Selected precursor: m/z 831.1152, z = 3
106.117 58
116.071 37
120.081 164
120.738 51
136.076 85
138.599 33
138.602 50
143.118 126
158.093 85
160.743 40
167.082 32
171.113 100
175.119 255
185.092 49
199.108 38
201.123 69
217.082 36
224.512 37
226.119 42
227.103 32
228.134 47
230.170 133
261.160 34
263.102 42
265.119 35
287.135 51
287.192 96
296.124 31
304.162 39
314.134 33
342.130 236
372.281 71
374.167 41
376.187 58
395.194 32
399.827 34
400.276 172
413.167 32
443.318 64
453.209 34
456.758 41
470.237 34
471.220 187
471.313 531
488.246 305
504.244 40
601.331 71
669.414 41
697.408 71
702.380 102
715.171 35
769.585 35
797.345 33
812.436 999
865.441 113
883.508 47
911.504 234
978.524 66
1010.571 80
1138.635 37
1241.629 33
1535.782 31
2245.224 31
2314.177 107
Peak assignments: 175.119 y1; 304.162 y2; 488.246 y4; 601.331 y5; 702.380 y6; 865.441 y7; 978.524 y8; 287.192 b1; 400.276 b2; 471.313 b3; 697.408 b5; 812.436 b6; 911.504 b7; 1010.571 b8; 1138.635 b10; 158.093 y1-NH3; 287.135 y2-NH3; 374.167 y3-NH3; 470.237 y4-H2O; 471.220 y4-NH3; 372.281 a2; 443.318 a3; 669.414 a5; 883.508 a7; 143.118 VA-CO internal; 167.082 PS-H2O internal; 171.113 VA internal; 185.092 PS internal; 199.108 PE-CO internal; 217.082 SE internal; 227.103 PE internal; 228.134 VAG internal; 261.160 LF internal; 263.102 FD internal; 265.119 YT internal; 296.124 PSE-H2O internal; 314.134 PSE internal; 342.130 PED internal; 376.187 LFD internal; 413.167 APED internal; 120.081 imm F; 136.076 imm Y; 230.170 intact tag
Interpretation: (tmt)-GIAPEDVVAGLFDIYTIPSER 99%
Mods: a TMT 6/10/11-plex tag on the N-terminus
Theoretical neutral mass: 2490.3209 Da
Mass error: +1.2 ppm
Backbone bonds with an ion: 15 of 20
Protein: Sister chromatid cohesion protein DCC1 (Dmel\CG11788, Q4V3Z5)
Position in protein: 271-291
Residues the ladder does not order: P4-E5, A9-G10, L11-D13, P18-S19

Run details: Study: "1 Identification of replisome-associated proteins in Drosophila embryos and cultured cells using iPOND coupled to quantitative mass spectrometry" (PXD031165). The origin of the sample is Drosophila melanogaster. Conditions of this sample: material: whole embryos; time: 3-5 h after egg laying (post-MZT); extract: iPOND streptavidin pull-down of EdU-labelled nascent chromatin; multiplexed conditions: EdU pulse and thymidine chase replicates. Proteins were proteolysed with trypsin. Fragmentation mode: HCD.